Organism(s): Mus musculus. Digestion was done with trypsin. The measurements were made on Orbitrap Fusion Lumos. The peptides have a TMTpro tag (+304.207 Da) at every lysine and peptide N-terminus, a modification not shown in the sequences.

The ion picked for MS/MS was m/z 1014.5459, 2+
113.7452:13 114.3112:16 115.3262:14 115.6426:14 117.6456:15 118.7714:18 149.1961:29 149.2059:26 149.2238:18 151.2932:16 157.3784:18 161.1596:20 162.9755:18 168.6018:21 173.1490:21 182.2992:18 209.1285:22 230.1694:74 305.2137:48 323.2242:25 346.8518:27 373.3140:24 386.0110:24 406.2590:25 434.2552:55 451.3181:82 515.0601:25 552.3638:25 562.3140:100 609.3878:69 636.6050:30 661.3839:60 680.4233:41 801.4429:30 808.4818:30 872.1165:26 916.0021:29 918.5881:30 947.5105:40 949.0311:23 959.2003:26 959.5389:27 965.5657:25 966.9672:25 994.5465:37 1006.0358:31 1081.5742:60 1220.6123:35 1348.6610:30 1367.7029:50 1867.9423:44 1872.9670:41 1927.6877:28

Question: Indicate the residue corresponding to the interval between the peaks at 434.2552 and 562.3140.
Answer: It works out to 128.0588, which fits glutamine (Q) (residue mass 128.0586).

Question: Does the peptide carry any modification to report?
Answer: No reportable modification.

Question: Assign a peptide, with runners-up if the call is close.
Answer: EQVGTGASGEQAGTK
Certainty: 99%

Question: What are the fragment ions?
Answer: 451.32 y(1), 552.36 y(2), 609.39 y(3), 680.42 y(4), 808.48 y(5), 994.55 y(7), 1081.57 y(8), 1367.70 y(12), 434.26 b(1), 562.31 b(2), 661.38 b(3), 947.51 b(7), 1220.61 b(10), 1348.66 b(11), 801.44 b(5)-H2O, 406.26 a(1), 1006.04 prec-NH3²⁺, 305.21 intact tag

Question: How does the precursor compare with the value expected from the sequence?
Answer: Calculated m/z 1014.5463 implies an error of -0.4 ppm.

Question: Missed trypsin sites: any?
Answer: No site was missed.

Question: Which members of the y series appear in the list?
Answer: y1, y2, y3, y4, y5, y7, y8 and y12.

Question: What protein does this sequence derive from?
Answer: Piezo-type mechanosensitive ion channel component 1 (Piezo1, E2JF22), residues 2408 to 2422 (shared; other genes: 1).